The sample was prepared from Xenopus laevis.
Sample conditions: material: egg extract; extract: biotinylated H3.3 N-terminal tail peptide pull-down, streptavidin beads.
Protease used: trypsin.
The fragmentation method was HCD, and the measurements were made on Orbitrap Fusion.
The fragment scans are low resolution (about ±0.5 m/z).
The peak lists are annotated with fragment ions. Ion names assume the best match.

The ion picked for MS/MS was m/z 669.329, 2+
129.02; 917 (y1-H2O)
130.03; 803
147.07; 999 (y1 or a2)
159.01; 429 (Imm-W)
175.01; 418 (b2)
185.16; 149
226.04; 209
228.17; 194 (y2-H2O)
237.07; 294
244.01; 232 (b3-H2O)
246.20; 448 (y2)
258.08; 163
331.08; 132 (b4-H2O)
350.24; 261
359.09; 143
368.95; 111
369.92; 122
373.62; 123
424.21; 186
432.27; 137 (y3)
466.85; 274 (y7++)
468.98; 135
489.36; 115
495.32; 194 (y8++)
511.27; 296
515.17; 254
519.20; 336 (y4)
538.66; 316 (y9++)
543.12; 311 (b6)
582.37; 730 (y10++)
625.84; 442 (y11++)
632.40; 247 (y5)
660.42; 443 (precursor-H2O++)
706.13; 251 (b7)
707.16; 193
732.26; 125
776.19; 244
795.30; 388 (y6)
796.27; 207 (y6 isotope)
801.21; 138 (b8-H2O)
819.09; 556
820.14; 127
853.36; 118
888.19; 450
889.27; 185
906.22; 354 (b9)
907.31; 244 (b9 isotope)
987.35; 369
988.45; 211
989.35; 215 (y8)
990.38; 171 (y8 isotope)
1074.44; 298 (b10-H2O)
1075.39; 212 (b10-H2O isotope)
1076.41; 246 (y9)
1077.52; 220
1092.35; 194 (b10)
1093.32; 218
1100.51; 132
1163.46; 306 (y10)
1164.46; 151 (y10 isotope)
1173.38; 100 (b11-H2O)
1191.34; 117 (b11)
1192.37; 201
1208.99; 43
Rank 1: SSSSGHYLSWVK
Confidence: 0.99
Close rivals: n/a
Modified residues: none; Chemical formula: C60H88N16O19; Theoretical neutral mass: 1336.6412 Da; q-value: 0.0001; Precursor neutral mass: 1336.643 Da